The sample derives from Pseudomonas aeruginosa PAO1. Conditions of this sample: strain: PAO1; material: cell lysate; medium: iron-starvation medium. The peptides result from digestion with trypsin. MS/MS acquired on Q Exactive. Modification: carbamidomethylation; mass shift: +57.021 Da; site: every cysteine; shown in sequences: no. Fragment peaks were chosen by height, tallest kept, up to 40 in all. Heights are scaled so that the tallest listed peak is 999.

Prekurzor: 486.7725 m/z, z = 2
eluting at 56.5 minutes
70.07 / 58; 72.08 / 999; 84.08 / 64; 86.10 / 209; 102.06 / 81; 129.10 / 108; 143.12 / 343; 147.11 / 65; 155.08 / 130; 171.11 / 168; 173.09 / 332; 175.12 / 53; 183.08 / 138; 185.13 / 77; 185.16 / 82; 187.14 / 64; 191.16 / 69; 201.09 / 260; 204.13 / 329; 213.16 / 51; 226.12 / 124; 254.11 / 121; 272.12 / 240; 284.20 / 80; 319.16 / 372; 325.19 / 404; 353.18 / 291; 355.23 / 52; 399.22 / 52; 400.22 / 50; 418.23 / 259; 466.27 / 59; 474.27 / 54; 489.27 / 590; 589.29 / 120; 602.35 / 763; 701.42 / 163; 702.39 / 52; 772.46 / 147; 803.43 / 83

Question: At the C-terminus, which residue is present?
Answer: K, that is, lysine.

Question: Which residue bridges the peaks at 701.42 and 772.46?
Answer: Taking the difference yields 71.04, in agreement with alanine (A), residue mass 71.04.

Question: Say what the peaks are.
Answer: y1 +K 147.11; y2 +G 204.13; y3 +D 319.16; y4 +V 418.23; y5 +A 489.27; y6 +L 602.35; y7 +V 701.42; y8 +A 772.46; b2 +EA 201.09; b3 +A 272.12; y1-H2O 129.10; y4-H2O 400.22; b2-H2O 183.08; b3-H2O 254.11; b4-H2O 353.18; b5-H2O 466.27; a1 102.06; a2 173.09; internal-AV-CO 143.12; internal-AV 171.11; internal-LA 185.13; internal-VL-CO 185.16; internal-VL 213.16; internal-AVL 284.20; internal-AAVL 355.23; internal-LAVD 399.22; immonium V 72.08; immonium K-NH3 84.08; immonium L/I 86.10

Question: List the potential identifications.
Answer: EAAVLAVDGK
Estimated confidence: almost certain, 99%